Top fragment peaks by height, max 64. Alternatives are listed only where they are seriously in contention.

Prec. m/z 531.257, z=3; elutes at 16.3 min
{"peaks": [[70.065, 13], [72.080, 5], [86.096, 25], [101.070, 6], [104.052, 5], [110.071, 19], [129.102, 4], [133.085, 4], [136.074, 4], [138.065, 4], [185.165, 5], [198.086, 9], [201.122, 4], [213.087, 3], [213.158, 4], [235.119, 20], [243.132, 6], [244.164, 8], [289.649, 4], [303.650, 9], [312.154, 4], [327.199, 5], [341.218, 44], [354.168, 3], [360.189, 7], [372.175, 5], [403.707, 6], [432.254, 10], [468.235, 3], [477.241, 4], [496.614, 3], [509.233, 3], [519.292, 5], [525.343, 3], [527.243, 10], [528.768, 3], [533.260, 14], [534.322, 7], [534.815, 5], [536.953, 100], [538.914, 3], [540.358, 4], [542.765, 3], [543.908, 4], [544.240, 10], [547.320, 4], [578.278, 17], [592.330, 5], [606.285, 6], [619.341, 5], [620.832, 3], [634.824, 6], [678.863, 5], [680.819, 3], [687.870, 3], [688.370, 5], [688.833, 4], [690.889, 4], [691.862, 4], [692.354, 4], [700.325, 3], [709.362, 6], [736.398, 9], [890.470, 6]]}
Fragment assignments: 432.254 [y(4)]; 709.362 [y(6) +NY]; 533.260 [y(9)^2+ +PMQ]; 688.833 [y(12)^2+ +PDV]; 527.243 [b(6)]; 289.649 [y(5)-NH3^2+]; 198.086 [b(3)-H2O]; 509.233 [b(6)-H2O]; 606.285 [b(7)-H2O]; 312.154 [internal PDV]; 70.065 [P immonium]; 72.080 [V immonium]; 86.096 [L/I immonium]; 101.070 [Q immonium]; 104.052 [M immonium]; 136.074 [Y immonium]
Ranked matches:
1. GSAPDVPMQNYGSLR - 0.90
Mods: none; Formula: C67H106N20O23S; Calculated mass: 1590.7460 Da; Bond coverage: 4 of 14; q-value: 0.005

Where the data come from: Digest: trypsin. Fragment ions were generated by CID.